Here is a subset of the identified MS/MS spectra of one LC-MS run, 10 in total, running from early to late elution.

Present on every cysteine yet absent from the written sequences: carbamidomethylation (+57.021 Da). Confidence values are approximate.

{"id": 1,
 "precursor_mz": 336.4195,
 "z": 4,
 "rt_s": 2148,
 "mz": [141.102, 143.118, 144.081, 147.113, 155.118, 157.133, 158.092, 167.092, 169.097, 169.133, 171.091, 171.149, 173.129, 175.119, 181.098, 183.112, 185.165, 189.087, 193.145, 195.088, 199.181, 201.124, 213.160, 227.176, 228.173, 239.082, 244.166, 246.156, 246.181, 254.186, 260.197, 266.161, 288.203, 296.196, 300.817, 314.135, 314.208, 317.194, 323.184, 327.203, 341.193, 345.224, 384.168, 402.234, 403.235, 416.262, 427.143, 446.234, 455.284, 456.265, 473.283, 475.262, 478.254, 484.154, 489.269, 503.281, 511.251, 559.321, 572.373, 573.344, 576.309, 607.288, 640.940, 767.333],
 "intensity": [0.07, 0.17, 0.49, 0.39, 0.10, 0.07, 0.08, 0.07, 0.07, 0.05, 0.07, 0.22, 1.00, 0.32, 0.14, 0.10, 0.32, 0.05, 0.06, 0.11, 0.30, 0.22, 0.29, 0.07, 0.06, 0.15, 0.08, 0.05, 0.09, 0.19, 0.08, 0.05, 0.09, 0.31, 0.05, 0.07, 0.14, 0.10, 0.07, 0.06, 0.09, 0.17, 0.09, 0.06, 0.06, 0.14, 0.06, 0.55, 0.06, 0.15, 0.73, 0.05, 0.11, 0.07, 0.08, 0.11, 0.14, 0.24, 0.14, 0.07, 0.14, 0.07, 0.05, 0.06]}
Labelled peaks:
ion	m/z
y1	147.113
a2	185.165
b2	213.160
y2-18	266.161
b3-18	296.196
b3	314.208
y3-18	323.184
y3	341.193
y6^2	384.168
y4	478.254
y5	607.288
y6	767.333
Possible peptides:
1. LVTVYCEHGHK (99%)
Calculated monoisotopic mass: 1341.6500 Da
Precursor error: -0.8 ppm
Backbone bonds with an ion: 7 of 10
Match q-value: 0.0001
Measured neutral mass: 1341.649 Da

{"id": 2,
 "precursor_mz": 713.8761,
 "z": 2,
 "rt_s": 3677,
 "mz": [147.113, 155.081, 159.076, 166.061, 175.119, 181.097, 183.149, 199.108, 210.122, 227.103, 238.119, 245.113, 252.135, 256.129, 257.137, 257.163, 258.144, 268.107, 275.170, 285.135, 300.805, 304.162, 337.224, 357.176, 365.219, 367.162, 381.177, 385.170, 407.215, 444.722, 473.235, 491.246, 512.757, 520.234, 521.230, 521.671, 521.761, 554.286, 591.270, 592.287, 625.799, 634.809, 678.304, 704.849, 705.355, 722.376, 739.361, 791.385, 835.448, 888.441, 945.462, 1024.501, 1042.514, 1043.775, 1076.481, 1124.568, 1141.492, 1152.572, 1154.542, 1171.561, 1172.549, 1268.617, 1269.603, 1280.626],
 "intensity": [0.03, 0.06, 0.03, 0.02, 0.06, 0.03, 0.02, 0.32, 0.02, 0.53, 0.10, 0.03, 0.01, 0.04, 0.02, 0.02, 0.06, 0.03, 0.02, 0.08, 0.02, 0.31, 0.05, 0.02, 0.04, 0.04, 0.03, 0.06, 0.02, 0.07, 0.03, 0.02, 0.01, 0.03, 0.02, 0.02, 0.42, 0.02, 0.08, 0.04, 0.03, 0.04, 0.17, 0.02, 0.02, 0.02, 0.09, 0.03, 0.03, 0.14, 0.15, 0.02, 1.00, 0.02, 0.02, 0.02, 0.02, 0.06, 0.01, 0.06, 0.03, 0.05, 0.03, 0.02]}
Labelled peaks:
ion	m/z
y1	147.113
y2-17	258.144
y2	275.170
b3	407.215
y4-18	473.235
y4	491.246
b4	554.286
y5	592.287
parent-17^2	705.355
b6	722.376
b7	835.448
b10	1152.572
b11	1280.626
Possible peptides:
1. (+42.01)-AHRFPALTSEQK (90%)
Calculated monoisotopic mass: 1425.7365 Da
Precursor error: +0.8 ppm
Backbone bonds with an ion: 7 of 11
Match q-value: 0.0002
Measured neutral mass: 1425.738 Da
Looks chimeric with: GTPEPGPLSATDER (2+), giving b2 159.076, y1 175.119, b3 256.129, y2 304.162, b4 385.170, y4 520.234, y5 591.270, y6 678.304, y7 791.385, y8 888.441, y9 945.462, y10 1042.514, y11 1171.561

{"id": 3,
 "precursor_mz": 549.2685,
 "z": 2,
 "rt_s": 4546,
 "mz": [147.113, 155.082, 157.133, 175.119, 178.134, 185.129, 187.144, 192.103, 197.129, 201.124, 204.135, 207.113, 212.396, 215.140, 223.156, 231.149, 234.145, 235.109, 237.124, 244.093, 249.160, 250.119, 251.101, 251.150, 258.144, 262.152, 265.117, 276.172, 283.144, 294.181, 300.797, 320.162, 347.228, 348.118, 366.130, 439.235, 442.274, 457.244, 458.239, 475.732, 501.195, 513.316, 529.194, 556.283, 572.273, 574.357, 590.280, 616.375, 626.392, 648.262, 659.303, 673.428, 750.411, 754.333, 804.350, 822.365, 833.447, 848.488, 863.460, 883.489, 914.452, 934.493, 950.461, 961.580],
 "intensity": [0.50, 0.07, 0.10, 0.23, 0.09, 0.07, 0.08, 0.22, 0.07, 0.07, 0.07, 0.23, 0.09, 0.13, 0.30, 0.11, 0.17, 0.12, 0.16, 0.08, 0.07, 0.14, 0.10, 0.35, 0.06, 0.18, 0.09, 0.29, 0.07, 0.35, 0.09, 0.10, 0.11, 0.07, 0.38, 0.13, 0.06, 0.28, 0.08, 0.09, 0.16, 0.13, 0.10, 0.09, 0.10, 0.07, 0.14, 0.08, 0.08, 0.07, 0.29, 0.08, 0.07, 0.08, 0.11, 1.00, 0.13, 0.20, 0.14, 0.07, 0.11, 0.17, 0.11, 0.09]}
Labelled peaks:
ion	m/z
y1	147.113
b2	276.172
y2	294.181
internal-YSD-18	348.118
internal-YSD	366.130
b3	439.235
y3	457.244
y7^2	475.732
internal-YSDY	529.194
y4	572.273
y5	659.303
b6	804.350
y6	822.365
y7	950.461
Possible peptides:
1. FKYSDYFK (99%)
Calculated monoisotopic mass: 1096.5229 Da
Precursor error: -0.5 ppm
Backbone bonds with an ion: 7 of 7
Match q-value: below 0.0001
Measured neutral mass: 1096.522 Da

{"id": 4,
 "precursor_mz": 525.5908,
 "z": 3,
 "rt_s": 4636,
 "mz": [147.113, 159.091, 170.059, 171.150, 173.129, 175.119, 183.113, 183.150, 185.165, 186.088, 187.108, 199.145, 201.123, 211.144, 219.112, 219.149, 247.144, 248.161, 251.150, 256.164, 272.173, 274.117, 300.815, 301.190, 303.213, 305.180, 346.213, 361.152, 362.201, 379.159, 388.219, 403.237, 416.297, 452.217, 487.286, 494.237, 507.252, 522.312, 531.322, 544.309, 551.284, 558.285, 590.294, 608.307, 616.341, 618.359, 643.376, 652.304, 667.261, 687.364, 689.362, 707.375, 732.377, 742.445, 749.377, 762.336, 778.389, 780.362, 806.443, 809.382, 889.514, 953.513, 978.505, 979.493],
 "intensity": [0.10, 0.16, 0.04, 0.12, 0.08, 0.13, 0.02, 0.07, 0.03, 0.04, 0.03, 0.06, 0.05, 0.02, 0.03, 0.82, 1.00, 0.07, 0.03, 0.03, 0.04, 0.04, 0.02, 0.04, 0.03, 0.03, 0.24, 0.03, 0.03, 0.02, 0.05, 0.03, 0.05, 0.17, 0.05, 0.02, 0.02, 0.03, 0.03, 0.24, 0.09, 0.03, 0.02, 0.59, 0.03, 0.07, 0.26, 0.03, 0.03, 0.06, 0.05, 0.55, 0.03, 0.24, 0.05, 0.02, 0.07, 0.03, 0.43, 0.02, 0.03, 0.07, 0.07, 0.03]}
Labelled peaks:
ion	m/z
Imm-W	159.091
y1	175.119
y2	303.213
y3	416.297
y4	531.322
y9^2	558.285
y5	618.359
y6	778.389
y8	978.505
Possible peptides:
1. WCLHSICSDLKR (90%)
Calculated monoisotopic mass: 1573.7494 Da
Precursor error: +0.8 ppm
Backbone bonds with an ion: 8 of 11
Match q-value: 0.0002
Measured neutral mass: 1573.751 Da

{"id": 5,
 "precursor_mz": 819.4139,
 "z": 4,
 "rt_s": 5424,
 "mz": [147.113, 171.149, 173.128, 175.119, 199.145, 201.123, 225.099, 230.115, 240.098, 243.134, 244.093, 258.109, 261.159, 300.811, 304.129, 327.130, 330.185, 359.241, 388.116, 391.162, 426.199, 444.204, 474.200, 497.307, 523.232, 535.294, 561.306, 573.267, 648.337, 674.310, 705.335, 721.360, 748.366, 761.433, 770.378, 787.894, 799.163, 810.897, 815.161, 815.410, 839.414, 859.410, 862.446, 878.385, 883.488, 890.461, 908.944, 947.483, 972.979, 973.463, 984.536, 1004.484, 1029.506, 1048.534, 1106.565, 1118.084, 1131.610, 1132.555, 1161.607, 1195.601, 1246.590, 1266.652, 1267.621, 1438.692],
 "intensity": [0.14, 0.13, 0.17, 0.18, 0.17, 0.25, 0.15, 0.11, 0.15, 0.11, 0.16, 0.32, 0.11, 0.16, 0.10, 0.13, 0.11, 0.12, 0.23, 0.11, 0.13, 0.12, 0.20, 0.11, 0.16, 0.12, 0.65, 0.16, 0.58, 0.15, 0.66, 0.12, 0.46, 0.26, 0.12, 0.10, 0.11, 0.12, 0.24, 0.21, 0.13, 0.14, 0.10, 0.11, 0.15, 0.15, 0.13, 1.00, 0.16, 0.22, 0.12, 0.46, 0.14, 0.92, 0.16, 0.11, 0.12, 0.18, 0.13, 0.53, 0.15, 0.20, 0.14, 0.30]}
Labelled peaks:
ion	m/z
y1	175.119
a2	230.115
b2-18	240.098
b2	258.109
y3	359.241
b3-17	388.116
y9^2	535.294
y13^2	721.360
parent-17^4	815.161
parent-17^4 M+1	815.410
y22^3	839.414
y15^2	859.410
y16^2	908.944
y17^2	972.979
y18^2	1029.506
y20-18^2	1132.555
Possible peptides:
1. QEM(+15.99)LLKPHSHIQVFEGAEDNLPDRDALR (90%)
Calculated monoisotopic mass: 3273.6201 Da
Precursor error: +2.0 ppm
Backbone bonds with an ion: 10 of 27
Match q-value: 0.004
Measured neutral mass: 3273.626 Da

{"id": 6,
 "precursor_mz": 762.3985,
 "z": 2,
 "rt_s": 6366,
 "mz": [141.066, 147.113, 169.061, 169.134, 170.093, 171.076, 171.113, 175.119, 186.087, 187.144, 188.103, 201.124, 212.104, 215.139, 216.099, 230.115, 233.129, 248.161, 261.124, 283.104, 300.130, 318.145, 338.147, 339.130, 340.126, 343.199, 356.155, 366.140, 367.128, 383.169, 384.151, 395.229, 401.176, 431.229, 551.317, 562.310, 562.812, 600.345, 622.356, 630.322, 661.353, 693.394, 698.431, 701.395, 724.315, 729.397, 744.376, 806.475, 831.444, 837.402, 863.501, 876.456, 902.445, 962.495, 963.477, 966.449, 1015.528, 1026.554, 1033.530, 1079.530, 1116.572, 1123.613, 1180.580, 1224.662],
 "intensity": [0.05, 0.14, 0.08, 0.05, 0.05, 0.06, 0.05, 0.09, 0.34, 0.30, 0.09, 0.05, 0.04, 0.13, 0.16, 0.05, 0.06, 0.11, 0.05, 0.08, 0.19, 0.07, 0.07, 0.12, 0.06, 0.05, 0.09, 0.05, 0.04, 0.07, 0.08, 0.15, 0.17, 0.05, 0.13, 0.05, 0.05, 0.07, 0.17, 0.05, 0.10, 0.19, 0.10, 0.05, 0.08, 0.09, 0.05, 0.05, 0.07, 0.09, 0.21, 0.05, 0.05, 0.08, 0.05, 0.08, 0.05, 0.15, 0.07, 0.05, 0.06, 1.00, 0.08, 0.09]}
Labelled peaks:
ion	m/z
y1	147.113
b2-17	169.061
internal-GL	171.113
b2	186.087
internal-NT-28	188.103
internal-NT	216.099
internal-PY-28	233.129
y2	248.161
internal-PY	261.124
b3-17	283.104
b3	300.130
internal-PYG	318.145
b4-18	383.169
b4-17	384.151
y3	395.229
b4	401.176
internal-PYGL	431.229
y5	551.317
y11^2	562.310
y11^2 M+1	562.812
y6	622.356
y7	693.394
y8	806.475
y9	863.501
b9	902.445
y10	1026.554
y11	1123.613
y12	1224.662
Possible peptides:
1. ANNTPYGLAAGVFTK (99%)
Calculated monoisotopic mass: 1522.7780 Da
Precursor error: +2.9 ppm
Backbone bonds with an ion: 12 of 14
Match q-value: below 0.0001
Measured neutral mass: 1522.782 Da

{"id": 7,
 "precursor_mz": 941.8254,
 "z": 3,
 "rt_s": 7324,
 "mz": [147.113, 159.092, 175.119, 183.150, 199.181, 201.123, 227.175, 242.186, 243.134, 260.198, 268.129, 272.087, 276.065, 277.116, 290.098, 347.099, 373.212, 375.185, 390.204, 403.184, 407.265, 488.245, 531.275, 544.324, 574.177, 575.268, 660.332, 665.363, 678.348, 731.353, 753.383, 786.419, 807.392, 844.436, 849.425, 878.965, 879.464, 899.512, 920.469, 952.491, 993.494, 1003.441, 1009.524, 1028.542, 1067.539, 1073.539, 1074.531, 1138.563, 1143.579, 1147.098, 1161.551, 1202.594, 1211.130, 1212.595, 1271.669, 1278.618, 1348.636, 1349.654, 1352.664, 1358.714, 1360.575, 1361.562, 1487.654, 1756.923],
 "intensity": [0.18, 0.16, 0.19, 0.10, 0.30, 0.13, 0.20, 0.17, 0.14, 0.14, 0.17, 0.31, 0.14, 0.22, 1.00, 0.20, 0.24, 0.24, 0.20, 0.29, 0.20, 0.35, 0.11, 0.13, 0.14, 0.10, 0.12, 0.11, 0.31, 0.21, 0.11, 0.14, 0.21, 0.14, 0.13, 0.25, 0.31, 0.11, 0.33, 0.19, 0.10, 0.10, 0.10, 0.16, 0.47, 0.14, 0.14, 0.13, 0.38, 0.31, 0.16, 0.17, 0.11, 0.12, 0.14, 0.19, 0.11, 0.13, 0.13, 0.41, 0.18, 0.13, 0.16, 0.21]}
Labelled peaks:
ion	m/z
y1	147.113
internal-SI	201.123
y2-18	242.186
internal-EI	243.134
y2	260.198
b3-18	272.087
internal-FE	277.116
b3	290.098
a4	375.185
internal-FEI	390.204
b4	403.184
y3	407.265
b5	531.275
y4	544.324
b6-18	660.332
b6	678.348
y6	786.419
b7	807.392
y15^2	878.965
y15^2 M+1	879.464
y7	899.512
b8	920.469
y16^2	952.491
y8	1028.542
b9	1067.539
b19-18^2	1074.531
y19-17^2	1138.563
y9	1143.579
y19^2	1147.098
y20^2	1211.130
y10	1271.669
b12	1352.664
y11	1358.714
y15	1756.923
Possible peptides:
1. SSDLKFEIFPTSISKDELQNHFIK (99%)
Calculated monoisotopic mass: 2822.4491 Da
Precursor error: +1.9 ppm
Backbone bonds with an ion: 18 of 23
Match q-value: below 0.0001
Measured neutral mass: 2822.454 Da

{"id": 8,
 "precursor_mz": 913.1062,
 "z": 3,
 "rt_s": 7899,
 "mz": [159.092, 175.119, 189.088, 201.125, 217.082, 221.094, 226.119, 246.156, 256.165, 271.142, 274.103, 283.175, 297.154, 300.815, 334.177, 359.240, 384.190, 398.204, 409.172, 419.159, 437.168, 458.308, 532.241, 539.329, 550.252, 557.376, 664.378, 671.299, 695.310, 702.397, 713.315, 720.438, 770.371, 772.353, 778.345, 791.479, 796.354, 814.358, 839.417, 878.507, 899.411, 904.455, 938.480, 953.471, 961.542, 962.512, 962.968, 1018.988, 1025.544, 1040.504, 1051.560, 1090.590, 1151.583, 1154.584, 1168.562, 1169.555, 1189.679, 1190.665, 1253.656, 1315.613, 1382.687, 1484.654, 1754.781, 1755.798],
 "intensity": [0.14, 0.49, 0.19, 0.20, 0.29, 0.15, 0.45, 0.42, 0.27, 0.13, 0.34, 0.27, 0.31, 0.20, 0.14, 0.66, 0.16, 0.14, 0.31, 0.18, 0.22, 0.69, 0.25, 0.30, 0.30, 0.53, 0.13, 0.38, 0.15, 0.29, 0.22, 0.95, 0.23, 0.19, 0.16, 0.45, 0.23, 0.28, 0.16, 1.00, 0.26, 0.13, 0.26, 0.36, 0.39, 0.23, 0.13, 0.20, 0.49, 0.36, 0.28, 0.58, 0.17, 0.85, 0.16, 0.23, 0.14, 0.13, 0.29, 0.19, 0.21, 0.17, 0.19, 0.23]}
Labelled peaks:
ion	m/z
y1	175.119
a2	189.088
b2	217.082
internal-GY	221.094
internal-PQ	226.119
y2	246.156
b3	274.103
internal-PQA	297.154
internal-GYL	334.177
y3	359.240
internal-PQAS	384.190
internal-TPQA	398.204
a4	409.172
b4-18	419.159
b4	437.168
y4	458.308
b5-18	532.241
b5	550.252
y5	557.376
b6-18	695.310
b6	713.315
y6	720.438
y7	791.479
b7-18	796.354
b7	814.358
y8	878.507
y18-18^2	953.471
y9-64	961.542
y9	1025.544
y10-64	1090.590
y10	1154.584
y11	1253.656
y12	1382.687
b14	1484.654
Possible peptides:
1. SEGYLYTPQASSAEVEM(+15.99)SAYVVLAR (99%)
Calculated monoisotopic mass: 2736.2953 Da
Precursor error: +0.6 ppm
Backbone bonds with an ion: 18 of 24
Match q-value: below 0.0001
Measured neutral mass: 2736.297 Da

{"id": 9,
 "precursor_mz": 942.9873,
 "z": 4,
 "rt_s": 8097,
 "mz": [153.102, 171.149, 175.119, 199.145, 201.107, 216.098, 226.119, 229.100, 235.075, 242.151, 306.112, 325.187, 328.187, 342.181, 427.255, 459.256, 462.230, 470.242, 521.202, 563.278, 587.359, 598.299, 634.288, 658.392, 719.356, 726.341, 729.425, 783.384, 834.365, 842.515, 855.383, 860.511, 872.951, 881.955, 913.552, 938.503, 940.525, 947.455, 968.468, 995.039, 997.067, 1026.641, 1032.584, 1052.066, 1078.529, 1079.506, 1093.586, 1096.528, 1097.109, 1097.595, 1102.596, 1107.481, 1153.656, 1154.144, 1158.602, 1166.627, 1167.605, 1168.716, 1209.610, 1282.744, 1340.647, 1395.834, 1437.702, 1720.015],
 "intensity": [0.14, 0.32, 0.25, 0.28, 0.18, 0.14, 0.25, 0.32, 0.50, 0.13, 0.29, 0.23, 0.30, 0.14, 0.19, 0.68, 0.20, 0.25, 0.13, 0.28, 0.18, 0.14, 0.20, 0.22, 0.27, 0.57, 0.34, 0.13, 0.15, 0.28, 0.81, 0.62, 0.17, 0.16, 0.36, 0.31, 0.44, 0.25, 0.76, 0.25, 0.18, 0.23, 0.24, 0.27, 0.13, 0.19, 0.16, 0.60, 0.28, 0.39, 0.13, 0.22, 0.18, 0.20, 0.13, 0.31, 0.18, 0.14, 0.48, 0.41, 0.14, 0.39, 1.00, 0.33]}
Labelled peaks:
ion	m/z
a2	171.149
y1	175.119
b2	199.145
internal-PM-28	201.107
internal-NT	216.098
internal-QP	226.119
internal-PM	229.100
internal-LQ	242.151
b3	328.187
b4	427.255
y4	462.230
internal-QPML	470.242
y5	563.278
y12^2	719.356
y6	726.341
y13^2	783.384
y7	855.383
b17-18^2	872.951
b17^2	881.955
b18^2	938.503
y8	968.468
b19^2	995.039
b20^2	1052.066
y9-17	1079.506
b21-18^2	1093.586
y9	1096.528
b21^2	1102.596
b22^2	1166.627
y10	1209.610
y11	1340.647
y12	1437.702
Possible peptides:
1. VVEVLAGEGHLYSHISALLNTQPMLQLEYTATDR (99%)
Calculated monoisotopic mass: 3767.9193 Da
Precursor error: +0.2 ppm
Backbone bonds with an ion: 18 of 33
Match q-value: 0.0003
Measured neutral mass: 3767.920 Da

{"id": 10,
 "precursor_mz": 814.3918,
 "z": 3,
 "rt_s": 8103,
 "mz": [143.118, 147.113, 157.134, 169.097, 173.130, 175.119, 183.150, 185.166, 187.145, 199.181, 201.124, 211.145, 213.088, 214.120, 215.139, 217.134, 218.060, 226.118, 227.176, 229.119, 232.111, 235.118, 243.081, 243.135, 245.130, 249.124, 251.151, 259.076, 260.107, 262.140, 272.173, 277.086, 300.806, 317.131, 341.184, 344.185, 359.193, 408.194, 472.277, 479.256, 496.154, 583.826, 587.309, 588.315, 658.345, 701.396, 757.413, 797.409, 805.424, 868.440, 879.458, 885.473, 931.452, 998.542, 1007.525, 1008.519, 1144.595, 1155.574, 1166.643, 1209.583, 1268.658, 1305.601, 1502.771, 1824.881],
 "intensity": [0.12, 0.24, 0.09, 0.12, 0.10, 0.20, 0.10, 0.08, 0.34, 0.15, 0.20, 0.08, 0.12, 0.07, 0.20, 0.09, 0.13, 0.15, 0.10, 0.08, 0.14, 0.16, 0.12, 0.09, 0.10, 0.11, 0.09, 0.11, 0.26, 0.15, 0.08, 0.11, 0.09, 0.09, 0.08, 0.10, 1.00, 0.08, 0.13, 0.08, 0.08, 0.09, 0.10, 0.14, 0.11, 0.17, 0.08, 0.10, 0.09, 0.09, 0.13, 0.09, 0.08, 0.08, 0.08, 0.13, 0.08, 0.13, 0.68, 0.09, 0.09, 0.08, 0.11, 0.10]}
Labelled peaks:
ion	m/z
y1	175.119
b2-64	213.088
b2-18	259.076
b2	277.086
y10^2	583.826
y4	587.309
y5	658.345
y6	757.413
y7-17	868.440
y7	885.473
y10	1166.643
Possible peptides:
1. EM(+15.99)M(+15.99)EDFTFVIPALQVAHFQR (90%)
Calculated monoisotopic mass: 2440.1555 Da
Precursor error: -0.8 ppm
Backbone bonds with an ion: 7 of 19
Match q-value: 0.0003
Measured neutral mass: 2440.154 Da

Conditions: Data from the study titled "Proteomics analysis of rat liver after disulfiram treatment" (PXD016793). Organism: Rattus norvegicus. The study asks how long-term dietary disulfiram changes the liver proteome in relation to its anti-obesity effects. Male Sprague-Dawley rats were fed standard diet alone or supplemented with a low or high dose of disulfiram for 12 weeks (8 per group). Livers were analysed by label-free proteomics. Recorded for this sample: strain: Sprague-Dawley; material: liver; treatment: disulfiram; dose: 100 mg/kg body weight; medium: standard diet; time: 12 weeks. The peptides come from proteins digested with trypsin. Spectra from Q Exactive, fragmentation method HCD.